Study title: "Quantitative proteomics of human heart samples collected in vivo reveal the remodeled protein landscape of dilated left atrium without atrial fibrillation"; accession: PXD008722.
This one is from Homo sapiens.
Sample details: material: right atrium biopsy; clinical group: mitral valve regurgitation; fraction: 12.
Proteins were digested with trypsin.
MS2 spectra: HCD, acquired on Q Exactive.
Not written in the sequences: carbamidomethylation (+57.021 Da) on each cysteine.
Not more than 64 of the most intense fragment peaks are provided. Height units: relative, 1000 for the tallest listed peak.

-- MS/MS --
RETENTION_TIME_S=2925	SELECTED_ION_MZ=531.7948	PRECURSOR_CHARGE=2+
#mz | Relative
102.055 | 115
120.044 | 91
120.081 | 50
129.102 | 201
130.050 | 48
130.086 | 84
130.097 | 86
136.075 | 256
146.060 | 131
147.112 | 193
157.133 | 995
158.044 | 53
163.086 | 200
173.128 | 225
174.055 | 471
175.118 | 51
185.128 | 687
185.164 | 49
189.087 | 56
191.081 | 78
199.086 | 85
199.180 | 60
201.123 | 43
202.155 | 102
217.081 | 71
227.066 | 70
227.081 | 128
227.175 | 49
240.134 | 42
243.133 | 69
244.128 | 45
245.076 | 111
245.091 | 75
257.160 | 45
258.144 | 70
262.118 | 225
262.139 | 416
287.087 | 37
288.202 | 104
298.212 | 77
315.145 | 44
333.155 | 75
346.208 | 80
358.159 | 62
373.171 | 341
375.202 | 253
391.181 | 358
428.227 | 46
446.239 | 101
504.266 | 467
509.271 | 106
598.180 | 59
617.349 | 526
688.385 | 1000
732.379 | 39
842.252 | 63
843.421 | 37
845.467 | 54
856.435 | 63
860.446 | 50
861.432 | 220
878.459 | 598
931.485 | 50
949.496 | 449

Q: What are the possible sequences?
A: {"LAW(+3.99)ALIEDK": "fairly high, 90%"}

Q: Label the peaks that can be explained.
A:
- 147.11: y1
- 262.14: y2
- 391.18: y3
- 504.27: y4
- 617.35: y5
- 688.39: y6
- 878.46: y7
- 949.50: y8
- 185.13: b2
- 375.20: b3
- 446.24: b4
- 129.10: y1-H2O
- 130.09: y1-NH3
- 244.13: y2-H2O
- 373.17: y3-H2O
- 860.45: y7-H2O
- 861.43: y7-NH3
- 931.49: y8-H2O
- 428.23: b4-H2O
- 157.13: a2
- 199.18: int LI-CO
- 217.08: int ED-CO
- 227.07: int ED-H2O
- 227.18: int LI
- 243.13: int IE
- 245.08: int ED
- 262.12: int AW(+3.99)
- 298.21: int ALI
- 333.16: int AW(+3.99)A
- 358.16: int IED
- 102.06: Imm-E

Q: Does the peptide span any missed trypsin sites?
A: No, none.

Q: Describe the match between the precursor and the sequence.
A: Using the theoretical m/z of 531.7951, one obtains an error of -0.6 ppm.

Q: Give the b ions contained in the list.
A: b2, b3 and b4.